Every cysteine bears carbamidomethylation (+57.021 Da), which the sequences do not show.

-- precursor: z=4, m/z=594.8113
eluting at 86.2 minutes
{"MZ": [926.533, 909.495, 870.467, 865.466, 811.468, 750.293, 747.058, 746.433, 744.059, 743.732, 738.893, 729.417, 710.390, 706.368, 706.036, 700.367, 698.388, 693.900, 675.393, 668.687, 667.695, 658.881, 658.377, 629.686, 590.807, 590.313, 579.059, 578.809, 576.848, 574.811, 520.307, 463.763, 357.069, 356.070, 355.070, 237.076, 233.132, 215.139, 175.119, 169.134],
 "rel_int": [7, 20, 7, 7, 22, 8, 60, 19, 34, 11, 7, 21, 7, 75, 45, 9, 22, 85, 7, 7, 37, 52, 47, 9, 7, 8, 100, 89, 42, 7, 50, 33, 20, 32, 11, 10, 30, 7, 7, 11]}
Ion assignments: 175.119 [y1 +R] | 463.763 [y7++] | 520.307 [y8++ +L] | 576.848 [y9++ +L] | 658.377 [y10++ +Y] | 693.900 [y11++ +A] | 729.417 [y12++ +A] | 865.466 [y15++ +GNT] | 667.695 [y17+++ +DR] | 706.036 [y18+++ +D] | 743.732 [y19+++ +L] | 675.393 [y5-NH3] | 746.433 [y6-NH3] | 909.495 [y7-NH3] | 233.132 [a2] | 578.809 [precursor-CH4SO++++] | 579.059 [precursor-CH4SO++++ 13C] | 658.881 [y10++ 13C] | 706.368 [y18+++ 13C]
First choice: M[Oxidation]LDDRGNTAAYLLYAFTRIR (confidence 0.99)
Mods: oxidation on M1
Monoisotopic mass: 2375.2056 Da
Error: +4.4 ppm
Bonds covered: 11 of 19
From protein: Arginine--tRNA ligase, cytoplasmic (RARS1, P54136)
Organism: Homo sapiens
Neutral mass: 2375.216 Da

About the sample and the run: Species: Homo sapiens. Experimental condition: strain: U2OS; treatment: hydroxyurea; time: 2 h; extract: His10-SUMO-2 conjugate purification (denaturing). Proteolytic enzyme: trypsin. Acquired with HCD fragmentation.